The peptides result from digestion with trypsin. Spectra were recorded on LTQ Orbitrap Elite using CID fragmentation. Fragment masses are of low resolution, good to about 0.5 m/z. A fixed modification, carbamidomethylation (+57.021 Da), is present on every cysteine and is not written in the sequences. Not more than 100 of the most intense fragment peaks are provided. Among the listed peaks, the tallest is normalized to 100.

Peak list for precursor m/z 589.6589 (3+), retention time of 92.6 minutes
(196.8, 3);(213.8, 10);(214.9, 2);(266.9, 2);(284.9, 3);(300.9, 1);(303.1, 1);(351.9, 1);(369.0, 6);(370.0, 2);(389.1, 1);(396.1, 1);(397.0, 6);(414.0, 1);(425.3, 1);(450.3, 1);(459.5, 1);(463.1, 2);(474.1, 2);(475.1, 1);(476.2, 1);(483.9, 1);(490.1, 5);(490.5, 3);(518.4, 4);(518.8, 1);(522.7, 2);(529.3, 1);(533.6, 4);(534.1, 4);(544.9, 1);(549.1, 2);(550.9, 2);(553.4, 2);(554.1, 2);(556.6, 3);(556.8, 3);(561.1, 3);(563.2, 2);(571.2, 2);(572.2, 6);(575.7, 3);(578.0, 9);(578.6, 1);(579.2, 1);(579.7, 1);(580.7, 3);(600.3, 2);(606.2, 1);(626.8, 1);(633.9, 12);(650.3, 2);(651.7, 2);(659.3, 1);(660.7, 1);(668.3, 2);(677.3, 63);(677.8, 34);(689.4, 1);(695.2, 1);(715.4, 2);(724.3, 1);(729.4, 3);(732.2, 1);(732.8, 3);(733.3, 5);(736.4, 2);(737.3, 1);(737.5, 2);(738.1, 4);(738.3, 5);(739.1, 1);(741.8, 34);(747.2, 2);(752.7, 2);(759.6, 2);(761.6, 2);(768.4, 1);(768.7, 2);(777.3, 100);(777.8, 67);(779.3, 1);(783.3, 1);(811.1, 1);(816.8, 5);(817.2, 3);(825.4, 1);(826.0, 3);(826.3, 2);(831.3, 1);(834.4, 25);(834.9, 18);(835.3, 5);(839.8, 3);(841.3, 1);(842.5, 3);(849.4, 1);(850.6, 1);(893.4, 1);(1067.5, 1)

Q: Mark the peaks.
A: 213.8 b2 | 490.5 y9++ | 571.2 b6-NH3 | 633.9 y12++ | 677.3 y13++ | 729.4 y7 | 741.8 y14++ | 777.3 y15++ | 834.4 y16++ | 842.5 y8

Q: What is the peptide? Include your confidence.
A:
1. VNAESSISHLEALLGVK (99%)

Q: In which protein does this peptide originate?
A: Phasin (A4U53_29030, A0A179BGQ0, Rhizobium leguminosarum), residues 77 to 93 (other genes whose proteins hold it: 1).